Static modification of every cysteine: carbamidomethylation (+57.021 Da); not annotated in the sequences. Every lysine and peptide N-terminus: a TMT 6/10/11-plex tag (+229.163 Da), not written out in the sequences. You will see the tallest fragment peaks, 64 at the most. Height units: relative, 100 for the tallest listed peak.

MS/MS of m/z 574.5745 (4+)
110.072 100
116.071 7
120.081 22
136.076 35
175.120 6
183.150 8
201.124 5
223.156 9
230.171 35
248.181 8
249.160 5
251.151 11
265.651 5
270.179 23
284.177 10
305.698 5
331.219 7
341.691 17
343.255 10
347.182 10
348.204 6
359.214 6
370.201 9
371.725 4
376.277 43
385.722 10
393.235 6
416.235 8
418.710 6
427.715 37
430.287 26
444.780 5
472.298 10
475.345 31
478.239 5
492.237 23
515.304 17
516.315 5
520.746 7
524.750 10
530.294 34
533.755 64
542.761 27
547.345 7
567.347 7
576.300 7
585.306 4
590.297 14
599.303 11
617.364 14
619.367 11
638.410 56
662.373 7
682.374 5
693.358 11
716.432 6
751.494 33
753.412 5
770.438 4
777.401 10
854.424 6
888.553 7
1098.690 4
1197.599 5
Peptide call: LSHDGN[Deamidated]ETLPLHLYVK
Confidence: firm
Modified residues: deamidation on N6
Calculated monoisotopic mass: 2294.2676 Da
Mass error: +0.6 ppm
Neutral mass: 2294.269 Da
Order taken from the database: P10-L11
Peak annotations: 110.07 imm(H), 136.08 imm(Y), 223.16 internal LH-CO, 230.17 whole tag, 251.15 internal LH, 284.18 b3 2+, 341.69 b4 2+, 343.26 b1, 348.20 internal PLH, 370.20 b5 2+, 376.28 y1, 418.71 b6-H2O 2+, 427.72 b6 2+, 430.29 b2, 444.78 y5 2+, 475.35 y2, 492.24 b7 2+, 533.76 b8-H2O 2+, 542.76 b8 2+, 567.35 b3, 590.30 b9-H2O 2+, 599.30 b9 2+, 638.41 y3, 682.37 b4, 751.49 y4, 770.44 y11-NH3 2+, 854.42 b6, 888.55 y5, 1098.69 y7, 1197.60 b9

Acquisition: Material from Mus musculus was analysed. Sample details: strain: C57BL/6J; material: pancreatic islets.